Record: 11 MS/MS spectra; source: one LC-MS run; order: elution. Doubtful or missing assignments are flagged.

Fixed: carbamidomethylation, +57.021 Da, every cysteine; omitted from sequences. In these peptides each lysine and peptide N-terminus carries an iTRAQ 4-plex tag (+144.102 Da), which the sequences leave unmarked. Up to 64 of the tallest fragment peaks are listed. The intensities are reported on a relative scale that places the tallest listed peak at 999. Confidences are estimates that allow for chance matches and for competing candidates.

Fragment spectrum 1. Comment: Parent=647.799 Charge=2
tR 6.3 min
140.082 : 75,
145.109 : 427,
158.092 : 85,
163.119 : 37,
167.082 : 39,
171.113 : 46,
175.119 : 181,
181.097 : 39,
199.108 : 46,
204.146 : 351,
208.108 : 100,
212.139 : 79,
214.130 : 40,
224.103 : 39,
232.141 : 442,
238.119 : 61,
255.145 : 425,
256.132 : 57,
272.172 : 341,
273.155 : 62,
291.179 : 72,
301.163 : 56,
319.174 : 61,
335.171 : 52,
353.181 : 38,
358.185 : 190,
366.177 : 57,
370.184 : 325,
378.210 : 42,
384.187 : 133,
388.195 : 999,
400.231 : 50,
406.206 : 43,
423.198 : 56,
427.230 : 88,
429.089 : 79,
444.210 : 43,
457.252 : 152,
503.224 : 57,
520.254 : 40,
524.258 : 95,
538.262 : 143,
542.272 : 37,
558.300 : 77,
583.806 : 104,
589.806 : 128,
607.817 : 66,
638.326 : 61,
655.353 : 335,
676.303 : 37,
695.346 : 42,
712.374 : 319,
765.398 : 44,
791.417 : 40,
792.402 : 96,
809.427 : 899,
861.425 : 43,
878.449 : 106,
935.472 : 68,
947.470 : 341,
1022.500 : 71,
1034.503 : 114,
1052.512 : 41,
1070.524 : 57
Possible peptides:
1. SSS[Phospho]PGPTGQPR, 99%
Modifications: phosphorylation on S3; Molecular formula: C47[13C]3H84N16[15N]O21P; Theoretical neutral mass: 1293.5836 Da; Organism: Homo sapiens
Labelled peaks: 175.12 (y1), 272.17 (y2), 400.23 (y3), 457.25 (y4), 558.30 (y5), 655.35 (y6), 712.37 (y7), 809.43 (y8), 232.14 (b1), 319.17 (b2), 158.09 (y1-NH3), 255.15 (y2-NH3), 638.33 (y6-NH3), 695.35 (y7-NH3), 791.42 (y8-H2O), 792.40 (y8-NH3), 878.45 (y9-H3PO4), 301.16 (b2-H2O), 388.20 (b3-H3PO4), 542.27 (b5-H3PO4), 1022.50 (b10-H3PO4), 204.15 (a1), 291.18 (a2), 171.11 (int(PT-CO)), 181.10 (int(PT-H2O)), 199.11 (int(PT)), 238.12 (int(GPT-H2O)), 256.13 (int(GPT)), 353.18 (int(PGPT)), 384.19 (int(PTGQ)), 538.26 (int(PGPTGQ)), 145.11 (cleaved tag)

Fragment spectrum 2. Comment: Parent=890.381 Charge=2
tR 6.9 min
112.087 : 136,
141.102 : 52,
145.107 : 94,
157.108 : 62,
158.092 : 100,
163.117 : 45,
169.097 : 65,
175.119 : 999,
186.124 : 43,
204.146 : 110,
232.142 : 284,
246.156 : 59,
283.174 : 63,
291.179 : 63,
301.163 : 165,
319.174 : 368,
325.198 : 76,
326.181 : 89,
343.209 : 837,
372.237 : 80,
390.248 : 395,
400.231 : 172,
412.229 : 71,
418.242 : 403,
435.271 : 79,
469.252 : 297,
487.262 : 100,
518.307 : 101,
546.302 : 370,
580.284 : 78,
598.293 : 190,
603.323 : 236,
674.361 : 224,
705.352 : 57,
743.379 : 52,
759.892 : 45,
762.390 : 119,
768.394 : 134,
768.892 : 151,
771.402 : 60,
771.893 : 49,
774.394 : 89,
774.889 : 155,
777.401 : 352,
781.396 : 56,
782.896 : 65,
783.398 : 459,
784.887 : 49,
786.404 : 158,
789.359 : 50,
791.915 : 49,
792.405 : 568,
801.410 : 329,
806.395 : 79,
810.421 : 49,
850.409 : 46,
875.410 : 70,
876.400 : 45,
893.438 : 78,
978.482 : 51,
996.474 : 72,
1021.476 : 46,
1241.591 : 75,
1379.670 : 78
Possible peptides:
1. SSVQGAS[Phospho]SREGS[Phospho]PAR, 50%
2. SSVQGASS[Phospho]REGS[Phospho]PAR, 45%
Organism: Homo sapiens
Labelled peaks (best match): 175.12 (y1), 246.16 (y2), 343.21 (y3), 232.14 (b1), 319.17 (b2), 418.24 (b3), 546.30 (b4), 603.32 (b5), 674.36 (b6), 157.11 (y1-H2O), 158.09 (y1-NH3), 325.20 (y3-H2O), 326.18 (y3-NH3), 412.23 (y4-H3PO4), 469.25 (y5-H3PO4), 598.29 (y6-H3PO4), 301.16 (b2-H2O), 400.23 (b3-H2O), 743.38 (b7-H3PO4), 204.15 (a1), 291.18 (a2), 390.25 (a3), 518.31 (a4), 141.10 (int(PA-CO)), 169.10 (int(PA)), 112.09 (imm. R-NH3), 145.11 (cleaved tag)

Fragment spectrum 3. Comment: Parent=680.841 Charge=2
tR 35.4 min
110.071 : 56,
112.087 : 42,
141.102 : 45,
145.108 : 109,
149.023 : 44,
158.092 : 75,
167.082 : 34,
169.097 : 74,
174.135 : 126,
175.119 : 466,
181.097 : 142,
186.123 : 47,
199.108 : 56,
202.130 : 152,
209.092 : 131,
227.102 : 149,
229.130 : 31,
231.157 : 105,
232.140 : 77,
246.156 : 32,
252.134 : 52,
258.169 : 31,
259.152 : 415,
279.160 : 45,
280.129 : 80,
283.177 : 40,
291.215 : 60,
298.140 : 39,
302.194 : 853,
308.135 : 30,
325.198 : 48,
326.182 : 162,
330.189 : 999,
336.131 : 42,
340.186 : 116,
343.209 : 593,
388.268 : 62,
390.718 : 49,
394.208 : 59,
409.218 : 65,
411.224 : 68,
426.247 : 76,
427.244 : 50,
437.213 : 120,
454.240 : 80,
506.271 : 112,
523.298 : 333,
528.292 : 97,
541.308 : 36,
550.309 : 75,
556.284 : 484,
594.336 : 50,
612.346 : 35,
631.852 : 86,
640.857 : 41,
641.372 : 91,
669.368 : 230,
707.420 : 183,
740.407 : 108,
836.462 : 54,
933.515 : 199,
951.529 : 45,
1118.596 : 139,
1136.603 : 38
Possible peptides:
1. GGAPELAPT[Phospho]PAR, 99%
Modifications: phosphorylation on T9; Molecular formula: C53[13C]3H94N16[15N]O20P; Theoretical neutral mass: 1359.6670 Da; Organism: Homo sapiens
Labelled peaks: 175.12 (y1), 246.16 (y2), 343.21 (y3), 202.13 (b1), 259.15 (b2), 330.19 (b3), 427.24 (b4), 556.28 (b5), 669.37 (b6), 740.41 (b7), 158.09 (y1-NH3), 229.13 (y2-NH3), 325.20 (y3-H2O), 326.18 (y3-NH3), 426.25 (y4-H3PO4), 523.30 (y5-H3PO4), 594.34 (y6-H3PO4), 707.42 (y7-H3PO4), 836.46 (y8-H3PO4), 933.52 (y9-H3PO4), 174.14 (a1), 231.16 (a2), 302.19 (a3), 528.29 (a5), 641.37 (a6), 631.85 (precursor-H3PO4²⁺), 141.10 (int(AP-CO)), 169.10 (int(AP)), 199.11 (int(PE-CO)), 209.09 (int(PE-H2O)), 227.10 (int(PE)), 280.13 (int(APE-H2O)), 298.14 (int(APE)), 340.19 (int(PEL)), 411.22 (int(APEL)), 112.09 (imm. R-NH3), 145.11 (cleaved tag)

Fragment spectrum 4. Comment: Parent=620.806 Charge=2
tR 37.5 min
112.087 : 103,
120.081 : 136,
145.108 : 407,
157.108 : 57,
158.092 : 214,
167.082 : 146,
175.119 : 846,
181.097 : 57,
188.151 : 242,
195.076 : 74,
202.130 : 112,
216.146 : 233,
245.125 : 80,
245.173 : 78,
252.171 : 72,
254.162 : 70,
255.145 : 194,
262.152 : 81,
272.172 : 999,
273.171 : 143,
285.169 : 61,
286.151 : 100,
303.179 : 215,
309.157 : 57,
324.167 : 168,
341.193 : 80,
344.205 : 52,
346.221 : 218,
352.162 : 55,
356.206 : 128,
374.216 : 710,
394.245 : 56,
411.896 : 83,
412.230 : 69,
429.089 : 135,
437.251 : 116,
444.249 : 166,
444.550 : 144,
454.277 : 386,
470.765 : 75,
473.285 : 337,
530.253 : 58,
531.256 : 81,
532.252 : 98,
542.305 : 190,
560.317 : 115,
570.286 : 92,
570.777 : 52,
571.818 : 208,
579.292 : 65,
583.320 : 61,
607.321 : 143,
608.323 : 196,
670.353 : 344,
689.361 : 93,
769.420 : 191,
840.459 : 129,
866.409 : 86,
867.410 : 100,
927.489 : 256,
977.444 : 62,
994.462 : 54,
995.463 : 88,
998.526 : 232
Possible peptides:
1. ASAVSELS[Phospho]PR, 99%
Modifications: phosphorylation on S8; Molecular formula: C46[13C]3H86N14[15N]O20P; Theoretical neutral mass: 1239.5982 Da; Organism: Homo sapiens
Labelled peaks: 175.12 (y1), 272.17 (y2), 216.15 (b1), 303.18 (b2), 374.22 (b3), 473.29 (b4), 560.32 (b5), 689.36 (b6), 157.11 (y1-H2O), 158.09 (y1-NH3), 254.16 (y2-H2O), 255.15 (y2-NH3), 341.19 (y3-H3PO4), 454.28 (y4-H3PO4), 583.32 (y5-H3PO4), 670.35 (y6-H3PO4), 769.42 (y7-H3PO4), 840.46 (y8-H3PO4), 927.49 (y9-H3PO4), 285.17 (b2-H2O), 356.21 (b3-H2O), 542.31 (b5-H2O), 188.15 (a1), 346.22 (a3), 571.82 (precursor-H3PO4²⁺), 112.09 (imm. R-NH3), 145.11 (cleaved tag), 273.17 (y2 13C)

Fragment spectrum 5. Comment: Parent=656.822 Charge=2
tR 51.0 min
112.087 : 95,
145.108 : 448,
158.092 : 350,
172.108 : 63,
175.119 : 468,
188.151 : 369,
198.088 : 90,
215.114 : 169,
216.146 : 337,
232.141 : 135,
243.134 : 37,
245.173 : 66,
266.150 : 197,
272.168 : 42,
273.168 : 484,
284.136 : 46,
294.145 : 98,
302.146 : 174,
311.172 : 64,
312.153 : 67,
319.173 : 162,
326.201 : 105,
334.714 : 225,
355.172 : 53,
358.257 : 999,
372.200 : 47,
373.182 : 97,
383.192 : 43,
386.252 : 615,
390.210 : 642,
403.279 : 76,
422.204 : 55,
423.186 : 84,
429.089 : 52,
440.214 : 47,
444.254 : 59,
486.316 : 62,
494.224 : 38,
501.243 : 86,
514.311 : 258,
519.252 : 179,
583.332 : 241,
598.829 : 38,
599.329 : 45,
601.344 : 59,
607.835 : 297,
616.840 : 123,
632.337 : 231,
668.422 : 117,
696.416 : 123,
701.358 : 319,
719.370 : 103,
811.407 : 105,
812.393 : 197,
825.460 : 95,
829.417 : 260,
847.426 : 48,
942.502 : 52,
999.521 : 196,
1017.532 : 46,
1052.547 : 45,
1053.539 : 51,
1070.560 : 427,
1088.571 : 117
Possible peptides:
1. AGLQS[Phospho]LEASGR, 99%
Modifications: phosphorylation on S5; Molecular formula: C48[13C]3H90N16[15N]O21P; Theoretical neutral mass: 1311.6306 Da; Organism: Homo sapiens
Labelled peaks: 175.12 (y1), 232.14 (y2), 319.17 (y3), 390.21 (y4), 519.25 (y5), 632.34 (y6), 216.15 (b1), 273.17 (b2), 386.25 (b3), 514.31 (b4), 158.09 (y1-NH3), 215.11 (y2-NH3), 302.15 (y3-NH3), 372.20 (y4-H2O), 373.18 (y4-NH3), 501.24 (y5-H2O), 701.36 (y7-H3PO4), 829.42 (y8-H3PO4), 942.50 (y9-H3PO4), 999.52 (y10-H3PO4), 583.33 (b5-H3PO4), 696.42 (b6-H3PO4), 825.46 (b7-H3PO4), 188.15 (a1), 245.17 (a2), 358.26 (a3), 486.32 (a4), 607.84 (precursor-H3PO4²⁺), 243.13 (int(LE)), 112.09 (imm. R-NH3), 145.11 (cleaved tag)

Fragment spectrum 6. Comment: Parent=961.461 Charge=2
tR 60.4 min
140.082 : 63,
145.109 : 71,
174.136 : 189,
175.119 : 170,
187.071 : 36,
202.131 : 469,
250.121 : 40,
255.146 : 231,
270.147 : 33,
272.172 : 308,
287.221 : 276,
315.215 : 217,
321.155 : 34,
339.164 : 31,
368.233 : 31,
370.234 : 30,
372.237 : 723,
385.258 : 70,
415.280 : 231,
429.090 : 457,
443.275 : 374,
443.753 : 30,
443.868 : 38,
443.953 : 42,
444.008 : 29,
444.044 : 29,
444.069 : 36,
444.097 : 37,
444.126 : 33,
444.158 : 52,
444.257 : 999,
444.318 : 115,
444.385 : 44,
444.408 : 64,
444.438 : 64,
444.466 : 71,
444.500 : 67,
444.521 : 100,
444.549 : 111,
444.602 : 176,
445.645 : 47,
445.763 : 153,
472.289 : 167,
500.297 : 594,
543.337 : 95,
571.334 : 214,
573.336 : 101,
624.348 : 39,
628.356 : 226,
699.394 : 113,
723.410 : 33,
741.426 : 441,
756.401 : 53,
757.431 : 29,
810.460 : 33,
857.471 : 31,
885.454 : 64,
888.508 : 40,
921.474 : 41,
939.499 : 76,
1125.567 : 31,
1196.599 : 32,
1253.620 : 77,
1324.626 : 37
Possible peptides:
1. GLGAGAGAGEES[Phospho]PATSLPR, 99%
Modifications: phosphorylation on S12; Molecular formula: C74[13C]3H129N23[15N]O31P; Theoretical neutral mass: 1920.9064 Da; Organism: Homo sapiens
Labelled peaks: 175.12 (y1), 272.17 (y2), 385.26 (y3), 472.29 (y4), 573.34 (y5), 741.43 (y7), 202.13 (b1), 315.22 (b2), 372.24 (b3), 443.28 (b4), 500.30 (b5), 571.33 (b6), 628.36 (b7), 699.39 (b8), 885.45 (b10), 255.15 (y2-NH3), 368.23 (y3-NH3), 723.41 (y7-H2O), 939.50 (y9-H3PO4), 1196.60 (y12-H3PO4), 1253.62 (y13-H3PO4), 174.14 (a1), 287.22 (a2), 415.28 (a4), 543.34 (a6), 857.47 (a10), 187.07 (int(GE)), 270.15 (int(PAT)), 145.11 (cleaved tag)

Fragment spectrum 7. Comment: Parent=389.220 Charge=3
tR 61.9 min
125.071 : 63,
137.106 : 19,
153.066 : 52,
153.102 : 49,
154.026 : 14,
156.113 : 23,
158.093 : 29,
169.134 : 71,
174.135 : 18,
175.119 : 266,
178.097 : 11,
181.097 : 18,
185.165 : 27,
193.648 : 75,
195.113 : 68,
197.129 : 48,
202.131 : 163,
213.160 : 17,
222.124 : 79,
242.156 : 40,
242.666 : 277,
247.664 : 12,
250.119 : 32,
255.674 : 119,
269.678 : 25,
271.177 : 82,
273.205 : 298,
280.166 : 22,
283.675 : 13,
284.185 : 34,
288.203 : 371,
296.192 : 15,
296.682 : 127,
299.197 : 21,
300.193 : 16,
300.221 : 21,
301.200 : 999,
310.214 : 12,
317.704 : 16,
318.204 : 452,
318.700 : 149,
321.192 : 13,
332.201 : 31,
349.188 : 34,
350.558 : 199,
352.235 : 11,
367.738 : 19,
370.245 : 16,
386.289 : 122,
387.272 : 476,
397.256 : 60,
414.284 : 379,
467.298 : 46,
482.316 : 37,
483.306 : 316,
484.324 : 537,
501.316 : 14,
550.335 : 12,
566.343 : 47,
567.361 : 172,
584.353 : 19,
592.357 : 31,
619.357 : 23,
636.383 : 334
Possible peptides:
1. GVIST[Phospho]PVIR, 95%
Modifications: phosphorylation on T5; Molecular formula: C46[13C]3H89N13[15N]O16P; Theoretical neutral mass: 1164.6390 Da; Organism: Homo sapiens
Labelled peaks: 175.12 (y1), 288.20 (y2), 387.27 (y3), 484.32 (y4), 242.67 (y4²⁺), 202.13 (b1), 301.20 (b2), 414.28 (b3), 501.32 (b4), 158.09 (y1-NH3), 271.18 (y2-NH3), 370.25 (y3-NH3), 467.30 (y4-NH3), 567.36 (y5-H3PO4), 284.19 (y5-H3PO4²⁺), 483.31 (b4-H2O), 584.35 (b5-H3PO4), 174.14 (a1), 273.21 (a2), 386.29 (a3), 169.13 (int(PV-CO)), 185.17 (int(VI-CO)), 197.13 (int(PV)), 213.16 (int(VI)), 300.19 (int(VIS)), 310.21 (int(PVI))

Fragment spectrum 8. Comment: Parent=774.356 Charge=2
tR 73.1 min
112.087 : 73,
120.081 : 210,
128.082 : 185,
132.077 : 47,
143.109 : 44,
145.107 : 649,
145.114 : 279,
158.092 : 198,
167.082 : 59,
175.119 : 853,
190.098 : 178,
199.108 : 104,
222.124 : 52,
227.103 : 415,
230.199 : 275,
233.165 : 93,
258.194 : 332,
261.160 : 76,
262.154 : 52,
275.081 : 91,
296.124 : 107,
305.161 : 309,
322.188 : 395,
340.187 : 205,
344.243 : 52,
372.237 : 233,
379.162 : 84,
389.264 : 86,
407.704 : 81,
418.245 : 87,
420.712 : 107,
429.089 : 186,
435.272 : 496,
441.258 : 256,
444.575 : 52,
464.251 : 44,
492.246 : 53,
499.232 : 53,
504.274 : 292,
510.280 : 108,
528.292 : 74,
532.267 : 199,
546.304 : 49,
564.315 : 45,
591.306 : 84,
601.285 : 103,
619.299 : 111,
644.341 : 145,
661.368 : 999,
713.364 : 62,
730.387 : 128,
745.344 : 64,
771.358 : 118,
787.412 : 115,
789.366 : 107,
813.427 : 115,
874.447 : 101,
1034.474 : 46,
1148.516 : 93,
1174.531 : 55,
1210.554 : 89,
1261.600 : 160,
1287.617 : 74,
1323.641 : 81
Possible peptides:
1. LNCSTS[Phospho]PEIFR, 95%
Modifications: phosphorylation on S6; Molecular formula: C60[13C]3H103N17[15N]O23PS; Theoretical neutral mass: 1546.6973 Da; Organism: Homo sapiens
Labelled peaks: 175.12 (y1), 322.19 (y2), 435.27 (y3), 564.32 (y4), 661.37 (y5), 258.19 (b1), 372.24 (b2), 532.27 (b3), 619.30 (b4), 158.09 (y1-NH3), 305.16 (y2-NH3), 418.25 (y3-NH3), 546.30 (y4-H2O), 644.34 (y5-NH3), 730.39 (y6-H3PO4), 601.29 (b4-H2O), 789.37 (b6-H3PO4), 230.20 (a1), 344.24 (a2), 504.27 (a3), 591.31 (a4), 199.11 (int(PE-CO)), 227.10 (int(PE)), 233.17 (int(IF-CO)), 261.16 (int(IF)), 275.08 (int(NC)), 340.19 (int(PEI)), 112.09 (imm. R-NH3), 120.08 (imm. F), 145.11 (cleaved tag)

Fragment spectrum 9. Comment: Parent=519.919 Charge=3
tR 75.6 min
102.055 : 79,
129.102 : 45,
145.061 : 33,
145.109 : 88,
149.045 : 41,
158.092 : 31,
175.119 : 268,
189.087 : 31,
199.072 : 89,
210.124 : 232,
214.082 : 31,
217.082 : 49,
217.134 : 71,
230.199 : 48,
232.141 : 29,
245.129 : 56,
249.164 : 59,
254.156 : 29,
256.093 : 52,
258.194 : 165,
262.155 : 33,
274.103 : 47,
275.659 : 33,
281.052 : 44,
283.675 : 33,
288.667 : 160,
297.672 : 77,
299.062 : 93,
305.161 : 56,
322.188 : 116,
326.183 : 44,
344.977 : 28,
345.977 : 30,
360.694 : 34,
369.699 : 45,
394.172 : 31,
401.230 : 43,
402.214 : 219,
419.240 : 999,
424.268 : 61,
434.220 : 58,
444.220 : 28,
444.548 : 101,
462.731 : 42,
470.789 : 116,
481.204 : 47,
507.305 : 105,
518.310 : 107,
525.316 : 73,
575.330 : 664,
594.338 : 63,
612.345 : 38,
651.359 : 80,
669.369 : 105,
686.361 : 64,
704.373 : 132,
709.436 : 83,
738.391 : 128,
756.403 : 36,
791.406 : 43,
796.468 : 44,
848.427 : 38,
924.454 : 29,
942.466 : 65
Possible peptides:
1. LPS[Phospho]TSGSEGVPFR, 65%
2. LPSTS[Phospho]GSEGVPFR, 15%
3. LPST[Phospho]SGSEGVPFR, 15%
Organism: Homo sapiens
Labelled peaks (best match): 175.12 (y1), 322.19 (y2), 419.24 (y3), 210.12 (y3²⁺), 518.31 (y4), 575.33 (y5), 704.37 (y6), 791.41 (y7), 848.43 (y8), 258.19 (b1), 158.09 (y1-NH3), 305.16 (y2-NH3), 401.23 (y3-H2O), 402.21 (y3-NH3), 686.36 (y6-H2O), 424.27 (b3-H3PO4), 525.32 (b4-H3PO4), 612.35 (b5-H3PO4), 669.37 (b6-H3PO4), 756.40 (b7-H3PO4), 942.47 (b9-H3PO4), 230.20 (a1), 145.06 (int(SG)), 189.09 (int(TS)), 199.07 (int(SE-H2O)), 217.08 (int(SE)), 217.13 (int(PF-CO)), 245.13 (int(PF)), 256.09 (int(GSE-H2O)), 274.10 (int(GSE)), 102.06 (imm. E), 145.11 (cleaved tag)

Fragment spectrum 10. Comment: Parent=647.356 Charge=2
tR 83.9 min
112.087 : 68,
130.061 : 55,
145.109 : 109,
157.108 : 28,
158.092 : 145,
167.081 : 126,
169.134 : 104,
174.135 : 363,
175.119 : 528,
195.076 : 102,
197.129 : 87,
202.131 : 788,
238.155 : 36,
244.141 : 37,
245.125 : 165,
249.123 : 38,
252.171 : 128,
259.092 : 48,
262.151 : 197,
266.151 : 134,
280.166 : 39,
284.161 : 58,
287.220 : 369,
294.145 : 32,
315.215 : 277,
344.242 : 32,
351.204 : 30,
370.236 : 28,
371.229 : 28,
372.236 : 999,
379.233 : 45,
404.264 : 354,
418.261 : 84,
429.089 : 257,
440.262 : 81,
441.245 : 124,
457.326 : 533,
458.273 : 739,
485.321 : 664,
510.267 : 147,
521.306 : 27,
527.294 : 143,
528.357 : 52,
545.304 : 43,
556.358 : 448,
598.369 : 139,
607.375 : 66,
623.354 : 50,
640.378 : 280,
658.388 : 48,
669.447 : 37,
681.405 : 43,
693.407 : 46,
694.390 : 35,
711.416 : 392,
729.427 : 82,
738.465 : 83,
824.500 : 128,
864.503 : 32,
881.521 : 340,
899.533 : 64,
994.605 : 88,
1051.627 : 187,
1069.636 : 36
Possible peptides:
1. GLGLALS[Phospho]PVSR, 99%
Modifications: phosphorylation on S7; Molecular formula: C51[13C]3H97N15[15N]O18P; Theoretical neutral mass: 1292.6975 Da; Organism: Homo sapiens
Labelled peaks: 175.12 (y1), 262.15 (y2), 458.27 (y4), 202.13 (b1), 315.22 (b2), 372.24 (b3), 485.32 (b4), 556.36 (b5), 669.45 (b6), 157.11 (y1-H2O), 158.09 (y1-NH3), 244.14 (y2-H2O), 245.13 (y2-NH3), 440.26 (y4-H2O), 441.25 (y4-NH3), 527.29 (y5-H3PO4), 640.38 (y6-H3PO4), 711.42 (y7-H3PO4), 824.50 (y8-H3PO4), 881.52 (y9-H3PO4), 994.61 (y10-H3PO4), 738.47 (b7-H3PO4), 174.14 (a1), 287.22 (a2), 344.24 (a3), 457.33 (a4), 528.36 (a5), 598.37 (precursor-H3PO4²⁺), 169.13 (int(PV-CO)), 197.13 (int(PV)), 266.15 (int(PVS-H2O)), 284.16 (int(PVS)), 112.09 (imm. R-NH3), 145.11 (cleaved tag)

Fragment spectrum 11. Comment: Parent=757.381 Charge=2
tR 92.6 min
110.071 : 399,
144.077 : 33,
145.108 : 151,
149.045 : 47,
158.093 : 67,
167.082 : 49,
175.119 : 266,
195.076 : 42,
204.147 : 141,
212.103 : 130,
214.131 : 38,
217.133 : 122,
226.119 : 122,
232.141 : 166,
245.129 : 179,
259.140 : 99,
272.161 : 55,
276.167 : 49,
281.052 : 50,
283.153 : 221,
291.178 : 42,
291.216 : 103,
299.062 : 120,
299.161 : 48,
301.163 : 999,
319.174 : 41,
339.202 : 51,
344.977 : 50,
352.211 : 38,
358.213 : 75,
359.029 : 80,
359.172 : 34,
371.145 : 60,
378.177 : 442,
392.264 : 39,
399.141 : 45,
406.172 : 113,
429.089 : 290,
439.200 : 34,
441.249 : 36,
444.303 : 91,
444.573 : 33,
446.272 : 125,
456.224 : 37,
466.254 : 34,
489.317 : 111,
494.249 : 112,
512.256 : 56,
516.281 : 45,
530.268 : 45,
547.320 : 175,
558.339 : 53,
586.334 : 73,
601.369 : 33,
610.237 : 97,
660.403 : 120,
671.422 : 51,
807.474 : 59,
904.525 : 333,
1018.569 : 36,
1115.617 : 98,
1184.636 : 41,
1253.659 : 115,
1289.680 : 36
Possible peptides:
1. SS[Phospho]PNPFITGLTR, 99%
Modifications: phosphorylation on S2; Molecular formula: C61[13C]3H105N17[15N]O22P; Theoretical neutral mass: 1512.7459 Da; Organism: Homo sapiens
Labelled peaks: 175.12 (y1), 276.17 (y2), 446.27 (y4), 547.32 (y5), 660.40 (y6), 807.47 (y7), 904.53 (y8), 1018.57 (y9), 1115.62 (y10), 232.14 (b1), 399.14 (b2), 610.24 (b4), 158.09 (y1-NH3), 259.14 (y2-NH3), 1184.64 (y11-H3PO4), 301.16 (b2-H3PO4), 512.26 (b4-H3PO4), 204.15 (a1), 371.15 (a2), 212.10 (int(PN)), 217.13 (int(PF-CO)), 245.13 (int(PF)), 272.16 (int(ITG)), 358.21 (int(PFI)), 359.17 (int(NPF)), 456.22 (int(PNPF)), 516.28 (int(PFITG)), 145.11 (cleaved tag)

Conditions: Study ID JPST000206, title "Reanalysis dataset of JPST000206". Species: Homo sapiens. Quantitative phosphoproteomics comparing a metastatic clone of the colorectal cancer cell line HCT116 with its non-metastatic parent clone. The sample: strain: HCT116; material: cells; extract: IMAC phosphopeptide enrichment; itraq mix: metastatic clone (116, 117) and non-metastatic parent clone (114, 115). The peptides come from proteins digested with trypsin. Mass spectrometer used: LTQ Orbitrap Velos.